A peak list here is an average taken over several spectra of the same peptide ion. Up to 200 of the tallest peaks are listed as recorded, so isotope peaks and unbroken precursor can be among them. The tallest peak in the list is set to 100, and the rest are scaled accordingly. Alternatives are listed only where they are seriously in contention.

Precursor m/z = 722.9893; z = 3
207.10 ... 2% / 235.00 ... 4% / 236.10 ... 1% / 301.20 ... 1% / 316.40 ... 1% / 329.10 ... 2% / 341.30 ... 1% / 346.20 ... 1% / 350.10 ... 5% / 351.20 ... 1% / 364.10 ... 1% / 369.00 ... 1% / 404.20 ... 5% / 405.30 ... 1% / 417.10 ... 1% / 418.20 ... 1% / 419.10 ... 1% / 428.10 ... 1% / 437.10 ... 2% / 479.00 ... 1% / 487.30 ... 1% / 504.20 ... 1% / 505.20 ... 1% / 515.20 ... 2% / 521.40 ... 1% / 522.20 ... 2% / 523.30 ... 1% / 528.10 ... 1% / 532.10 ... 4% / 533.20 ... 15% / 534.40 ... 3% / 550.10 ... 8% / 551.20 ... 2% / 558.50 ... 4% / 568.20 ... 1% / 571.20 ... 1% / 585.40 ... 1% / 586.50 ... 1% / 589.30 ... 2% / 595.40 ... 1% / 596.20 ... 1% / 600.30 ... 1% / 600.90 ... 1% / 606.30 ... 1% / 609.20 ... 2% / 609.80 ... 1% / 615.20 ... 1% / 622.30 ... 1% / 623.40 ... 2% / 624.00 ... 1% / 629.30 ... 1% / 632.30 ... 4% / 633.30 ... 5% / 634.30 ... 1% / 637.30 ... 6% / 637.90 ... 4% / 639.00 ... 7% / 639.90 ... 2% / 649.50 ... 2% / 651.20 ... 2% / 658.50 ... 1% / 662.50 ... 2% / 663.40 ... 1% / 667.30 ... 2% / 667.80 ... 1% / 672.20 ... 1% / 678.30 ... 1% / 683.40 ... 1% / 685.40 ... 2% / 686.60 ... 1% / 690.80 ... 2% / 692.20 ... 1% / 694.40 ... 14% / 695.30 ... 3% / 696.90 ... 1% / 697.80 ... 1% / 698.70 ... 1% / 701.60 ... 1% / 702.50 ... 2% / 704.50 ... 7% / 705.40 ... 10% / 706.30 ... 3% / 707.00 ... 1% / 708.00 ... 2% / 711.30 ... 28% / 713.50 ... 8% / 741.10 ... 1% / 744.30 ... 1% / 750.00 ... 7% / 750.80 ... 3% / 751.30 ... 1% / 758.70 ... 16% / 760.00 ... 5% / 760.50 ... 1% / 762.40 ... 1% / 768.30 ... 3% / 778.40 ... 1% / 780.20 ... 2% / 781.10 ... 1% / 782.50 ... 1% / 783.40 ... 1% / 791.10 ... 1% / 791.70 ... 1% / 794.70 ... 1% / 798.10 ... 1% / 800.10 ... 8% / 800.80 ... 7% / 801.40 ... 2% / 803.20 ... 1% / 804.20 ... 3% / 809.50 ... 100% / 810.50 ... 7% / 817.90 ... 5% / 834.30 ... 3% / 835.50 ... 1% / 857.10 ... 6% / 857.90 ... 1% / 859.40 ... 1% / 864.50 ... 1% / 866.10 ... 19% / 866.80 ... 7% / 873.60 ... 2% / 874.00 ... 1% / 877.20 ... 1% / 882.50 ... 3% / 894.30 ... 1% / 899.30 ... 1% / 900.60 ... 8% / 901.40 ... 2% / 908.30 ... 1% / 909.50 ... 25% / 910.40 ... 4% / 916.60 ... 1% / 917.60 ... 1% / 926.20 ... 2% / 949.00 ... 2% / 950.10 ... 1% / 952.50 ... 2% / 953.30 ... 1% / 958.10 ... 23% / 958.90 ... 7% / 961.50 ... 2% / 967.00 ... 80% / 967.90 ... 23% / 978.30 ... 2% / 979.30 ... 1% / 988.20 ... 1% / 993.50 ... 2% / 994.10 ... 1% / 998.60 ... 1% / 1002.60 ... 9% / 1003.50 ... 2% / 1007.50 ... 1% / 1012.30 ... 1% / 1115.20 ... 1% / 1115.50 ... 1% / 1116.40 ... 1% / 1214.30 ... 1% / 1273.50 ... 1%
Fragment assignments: 404.20 = y4; 533.20 = y5 +E; 632.30 = y6 +V; 834.30 = y8 +DS; 978.30 = y10 +GS; 558.50 = y11^2 +H; 637.30 = y13^2 +GT; 694.40 = y14^2 +N; 758.70 = y15^2 +E; 809.50 = y16^2 +T; 866.10 = y17^2 +L; 909.50 = y18^2 +S; 967.00 = y19^2 +D; 1002.60 = y20^2 +A; 235.00 = b2 +YA; 350.10 = b3 +D; 437.10 = b4 +S; 550.10 = b5 +L; 651.20 = b6 +T; 768.30 = b15^2; 817.90 = b16^2 +V; 882.50 = b17^2 +E; 958.10 = y19-H2O^2; 633.30 = b6-H2O; 351.20 = b3 iso1; 405.30 = y4 iso1; 551.20 = b5 iso1; 634.30 = b6-H2O iso1; 979.30 = y10 iso1
What it could be:
1. YADSLTENGTHGSDSVESAAR (high, 99%)
PTMs: none
Cleavages seen: 14 of 20
From protein: Nucleoside diphosphate kinase (ndk, P0A763)
Protein's organism: Escherichia coli
Residues whose order the peaks leave open: G9-T10, G12-S13, D14-S15, S18-R21

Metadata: The biological material was derived from Escherichia coli. The peptide ions were fragmented by CID. Fragment tolerance: 0.5 m/z.